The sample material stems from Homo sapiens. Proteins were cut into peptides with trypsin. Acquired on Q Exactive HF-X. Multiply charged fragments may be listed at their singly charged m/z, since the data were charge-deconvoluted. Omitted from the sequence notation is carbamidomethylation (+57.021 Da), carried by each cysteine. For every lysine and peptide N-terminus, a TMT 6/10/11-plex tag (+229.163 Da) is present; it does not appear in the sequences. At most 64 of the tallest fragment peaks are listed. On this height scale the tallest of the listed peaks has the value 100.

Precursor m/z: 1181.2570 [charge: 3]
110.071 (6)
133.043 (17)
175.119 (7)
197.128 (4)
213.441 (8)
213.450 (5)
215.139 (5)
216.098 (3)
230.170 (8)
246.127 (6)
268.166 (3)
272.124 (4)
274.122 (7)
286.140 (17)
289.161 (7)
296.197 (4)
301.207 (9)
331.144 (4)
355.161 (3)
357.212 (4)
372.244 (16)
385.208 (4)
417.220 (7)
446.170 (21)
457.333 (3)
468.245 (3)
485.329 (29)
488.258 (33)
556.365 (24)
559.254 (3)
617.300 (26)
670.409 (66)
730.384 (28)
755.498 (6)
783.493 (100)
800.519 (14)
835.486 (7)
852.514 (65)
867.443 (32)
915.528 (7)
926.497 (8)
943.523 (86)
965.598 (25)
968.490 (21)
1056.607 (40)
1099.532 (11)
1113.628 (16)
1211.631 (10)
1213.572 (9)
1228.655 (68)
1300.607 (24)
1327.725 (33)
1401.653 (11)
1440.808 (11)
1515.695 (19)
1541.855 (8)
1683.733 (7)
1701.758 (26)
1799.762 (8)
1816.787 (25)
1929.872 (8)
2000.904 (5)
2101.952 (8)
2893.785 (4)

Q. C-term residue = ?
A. The residue is arginine (R).

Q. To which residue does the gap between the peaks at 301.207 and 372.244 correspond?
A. The peaks are 71.037 apart, matching alanine (A) with residue mass 71.037.

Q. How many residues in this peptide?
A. Residue count: 31.

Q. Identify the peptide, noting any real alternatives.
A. AALANLCIGDVITAIDGENTSNMTHLEAQNR (99%)

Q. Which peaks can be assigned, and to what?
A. H immonium = 110.071; C(cam) immonium = 133.043; y1+ = 175.119; internal-IT-H2O = 197.128; internal-IT = 215.139; internal-NT = 216.098; cleaved tag = 230.170; internal-LC-CO = 246.127; internal-GDV = 272.124; internal-LC = 274.122; internal-IGD = 286.140; y2+ = 289.161; b1+ = 301.207; internal-CIG = 331.144; b2+ = 372.244; internal-IGDV = 385.208; y3+ = 417.220; internal-CIGD = 446.170; a3+ = 457.333; b3+ = 485.329; y4+ = 488.258; b4+ = 556.365; y5+ = 617.300; b5+ = 670.409; y6+ = 730.384; a6+ = 755.498; b6+ = 783.493; y7+ = 867.443; a7+ = 915.528; b7-NH3+ = 926.497; b7+ = 943.523; y8+ = 968.490; b8+ = 1056.607; y9+ = 1099.532; b9+ = 1113.628; b10-NH3+ = 1211.631; y10+ = 1213.572; b10+ = 1228.655; y11+ = 1300.607; b11+ = 1327.725; y12+ = 1401.653; b12+ = 1440.808; y13+ = 1515.695; b13+ = 1541.855; y15+ = 1701.758; y16-NH3+ = 1799.762; y16+ = 1816.787; y17+ = 1929.872; y18+ = 2000.904; y19+ = 2101.952

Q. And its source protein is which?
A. PDZ and LIM domain protein 1 (PDLIM1, O00151), residues 39 to 69.

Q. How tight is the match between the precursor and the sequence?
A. The calculated value is m/z 1181.2574, and the resulting error is -0.3 ppm.